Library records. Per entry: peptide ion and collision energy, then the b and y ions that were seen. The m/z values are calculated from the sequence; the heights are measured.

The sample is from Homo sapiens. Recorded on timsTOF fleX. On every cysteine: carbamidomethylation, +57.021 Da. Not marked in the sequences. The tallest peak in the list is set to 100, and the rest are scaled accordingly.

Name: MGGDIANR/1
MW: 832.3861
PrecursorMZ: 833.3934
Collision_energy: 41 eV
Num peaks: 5
289.162 37 y2
361.118 100 b4
473.283 68 y4
545.239 59 b6
659.282 51 b7

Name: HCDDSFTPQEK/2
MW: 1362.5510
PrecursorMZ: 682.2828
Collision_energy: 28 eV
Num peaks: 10
276.155 19 y2
501.267 58 y4
528.151 70 b4
615.183 27 b5
762.251 100 b6
836.415 51 y7
863.299 44 b7
951.442 9 y8
1066.469 62 y9
1088.410 76 b9

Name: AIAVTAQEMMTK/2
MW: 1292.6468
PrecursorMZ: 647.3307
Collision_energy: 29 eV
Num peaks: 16
248.160 15 y2
256.166 91 b3
355.234 35 b4
379.201 28 y3
510.241 41 y4
639.284 26 y5
655.377 34 b7
767.343 22 y6
784.420 46 b8
838.380 83 y7
915.460 51 b9
939.427 100 y8
1038.496 42 y9
1046.501 35 b10
1109.533 22 y10
1147.549 24 b11

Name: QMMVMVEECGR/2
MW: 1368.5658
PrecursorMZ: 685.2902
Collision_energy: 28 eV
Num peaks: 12
260.106 90 b2
391.147 89 b3
392.171 37 y3
521.214 89 y4
621.256 86 b5
650.256 100 y5
720.324 63 b6
749.325 34 y6
849.367 47 b7
880.365 70 y7
979.434 83 y8
1110.474 71 y9

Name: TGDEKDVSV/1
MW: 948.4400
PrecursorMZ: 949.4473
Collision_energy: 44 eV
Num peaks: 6
403.146 52 b4
531.241 53 b5
646.268 47 b6
676.351 61 y6
745.336 100 b7
832.368 58 b8

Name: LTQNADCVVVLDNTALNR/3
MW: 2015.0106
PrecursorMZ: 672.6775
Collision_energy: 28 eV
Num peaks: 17
402.246 73 y3
473.283 53 y4
508.280 69 y9++
574.331 46 y5
643.305 61 b6
687.364 100 y12++
688.374 48 y6
803.335 10 b7
803.401 84 y7
837.417 94 y15++
902.404 91 b8
916.485 57 y8
951.971 53 y17++
1001.472 100 b9
1015.553 73 y9
1100.541 61 b10
1213.625 23 b11

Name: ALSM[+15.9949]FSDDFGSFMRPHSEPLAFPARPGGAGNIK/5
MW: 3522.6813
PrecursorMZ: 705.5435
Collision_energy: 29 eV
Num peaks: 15
260.197 74 y2
272.160 34 b3
419.196 89 b4
519.296 100 y11++
592.830 88 y12++
628.349 48 y13++
684.891 56 y14++
713.394 47 y8
733.417 48 y15++
797.939 69 y16++
883.350 54 b8
958.510 58 y19++
1029.938 57 b18++
1030.419 52 b9
1037.585 17 y11

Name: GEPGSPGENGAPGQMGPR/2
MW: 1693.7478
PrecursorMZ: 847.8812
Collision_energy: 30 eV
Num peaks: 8
460.234 100 y4
588.292 70 y5
645.314 55 y6
742.366 76 y7
825.337 54 b9
870.425 41 y9
953.396 96 b11
1267.585 82 y13

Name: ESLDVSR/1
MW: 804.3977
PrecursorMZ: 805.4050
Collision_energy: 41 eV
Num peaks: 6
217.082 42 b2
262.151 51 y2
361.219 100 y3
445.193 47 b4
544.261 35 b5
676.362 7 y6

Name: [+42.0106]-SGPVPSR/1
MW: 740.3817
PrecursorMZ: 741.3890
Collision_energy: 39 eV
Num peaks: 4
284.124 27 b3
359.204 90 y3
480.245 100 b5
612.346 99 y6

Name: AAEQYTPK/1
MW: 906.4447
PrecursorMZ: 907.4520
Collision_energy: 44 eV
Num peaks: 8
345.213 77 y3
400.183 100 b4
508.277 25 y4
563.246 67 b5
636.335 54 y5
664.294 67 b6
761.346 64 b7
765.378 32 y6

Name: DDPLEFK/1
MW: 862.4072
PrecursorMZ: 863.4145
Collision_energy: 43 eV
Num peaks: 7
328.114 80 b3
423.224 38 y3
441.198 83 b4
570.241 86 b5
633.361 83 y5
717.309 100 b6
748.388 61 y6